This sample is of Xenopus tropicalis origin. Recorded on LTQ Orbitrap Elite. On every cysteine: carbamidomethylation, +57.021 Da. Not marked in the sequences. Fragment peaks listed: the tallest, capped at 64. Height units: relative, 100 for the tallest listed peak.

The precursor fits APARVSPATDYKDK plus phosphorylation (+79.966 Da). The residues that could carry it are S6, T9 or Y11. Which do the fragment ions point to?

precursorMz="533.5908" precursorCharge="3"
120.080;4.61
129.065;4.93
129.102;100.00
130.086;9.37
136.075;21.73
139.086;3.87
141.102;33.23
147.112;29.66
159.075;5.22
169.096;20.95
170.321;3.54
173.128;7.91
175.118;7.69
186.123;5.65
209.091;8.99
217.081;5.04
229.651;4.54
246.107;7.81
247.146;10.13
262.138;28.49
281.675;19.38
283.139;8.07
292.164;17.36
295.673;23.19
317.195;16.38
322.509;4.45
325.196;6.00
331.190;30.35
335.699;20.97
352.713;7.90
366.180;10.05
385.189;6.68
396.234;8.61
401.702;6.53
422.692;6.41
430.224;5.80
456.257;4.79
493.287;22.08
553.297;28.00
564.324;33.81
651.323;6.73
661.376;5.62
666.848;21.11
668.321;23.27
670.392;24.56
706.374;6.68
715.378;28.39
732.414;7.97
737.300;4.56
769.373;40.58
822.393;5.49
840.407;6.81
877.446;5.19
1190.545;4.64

Position of the modification: S6. Written out: APARVS[Phospho]PATDYKDK. Supporting ion data: y(6)++ at 385.189, y(6)+ at 769.373 and y(7)+ at 840.407. Fit: S6, not T9. y(4)+ at 553.297, y(5)+ at 668.321 and y(6)+ at 769.373: consistent with S6, not with Y11.

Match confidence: 0.99
Marked peaks: 129.10 y(1)-H2O+ | 130.09 y(1)-NH3+ | 136.08 immonium Y | 141.10 a(2)+ | 147.11 y(1)+ | 169.10 b(2)+ | 217.08 internal TD | 262.14 y(2)+ | 292.16 internal YK | 325.20 internal PAR | 331.19 b(7)-H3PO4++ | 385.19 y(6)++ | 396.23 b(4)+ | 553.30 y(4)+ | 564.32 b(6)-H3PO4+ | 661.38 b(7)-H3PO4+ | 666.85 y(12)-H3PO4++ | 668.32 y(5)+ | 715.38 y(13)-H3PO4++ | 732.41 b(8)-H3PO4+ | 769.37 y(6)+ | 822.39 y(7)-H2O+ | 840.41 y(7)+